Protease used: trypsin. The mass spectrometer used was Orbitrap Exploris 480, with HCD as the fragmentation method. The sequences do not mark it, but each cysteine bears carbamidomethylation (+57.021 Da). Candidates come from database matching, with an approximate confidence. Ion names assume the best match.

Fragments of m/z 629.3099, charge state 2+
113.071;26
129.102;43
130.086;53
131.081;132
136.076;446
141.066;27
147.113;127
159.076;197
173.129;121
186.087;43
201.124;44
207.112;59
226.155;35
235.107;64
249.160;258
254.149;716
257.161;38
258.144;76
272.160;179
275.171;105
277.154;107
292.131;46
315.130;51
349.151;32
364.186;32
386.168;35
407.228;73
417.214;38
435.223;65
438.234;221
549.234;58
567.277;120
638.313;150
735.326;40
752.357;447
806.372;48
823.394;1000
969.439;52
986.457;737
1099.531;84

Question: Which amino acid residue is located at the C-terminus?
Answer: Lysine, symbol K.

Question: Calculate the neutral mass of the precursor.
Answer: In daltons, 1256.605, from (m/z − 1.00728) × 2.

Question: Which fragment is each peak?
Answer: 129.102 = y1-H2O; 130.086 = y1-NH3; 131.081 = a2; 136.076 = imm. Y; 141.066 = b2-H2O; 147.113 = y1; 159.076 = b2; 173.129 = int. SL-CO; 186.087 = int. AN; 201.124 = int. SL; 207.112 = int. YA-CO; 235.107 = int. YA; 249.160 = int. LY-CO; 254.149 = b3-H2O; 257.161 = y2-H2O; 258.144 = y2-NH3; 272.160 = b3; 275.171 = y2; 277.154 = int. LY; 292.131 = int. YQ; 315.130 = int. NAE; 349.151 = int. YAN; 364.186 = int. SLY; 386.168 = int. ANAE; 407.228 = a4; 417.214 = b4-H2O; 435.223 = b4; 438.234 = y3; 567.277 = y4; 638.313 = y5; 735.326 = y6-NH3; 752.357 = y6; 806.372 = y7-NH3; 823.394 = y7; 969.439 = y8-NH3; 986.457 = y8; 1099.531 = y9

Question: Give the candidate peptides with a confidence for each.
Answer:
1) ASLYANAEYQK	99%

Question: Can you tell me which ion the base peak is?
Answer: At m/z 823.394 the ion is y7, which denotes the last 7 residues (ANAEYQK), charge 1+.

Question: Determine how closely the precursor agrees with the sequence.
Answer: The m/z calculates to 629.3091, so the error is +1.2 ppm.

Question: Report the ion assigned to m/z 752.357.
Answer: Ion y6 is the peak at m/z 752.357: the last 6 residues (NAEYQK), charge 1+.

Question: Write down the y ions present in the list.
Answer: y1, y2, y3, y4, y5, y6, y7, y8 and y9.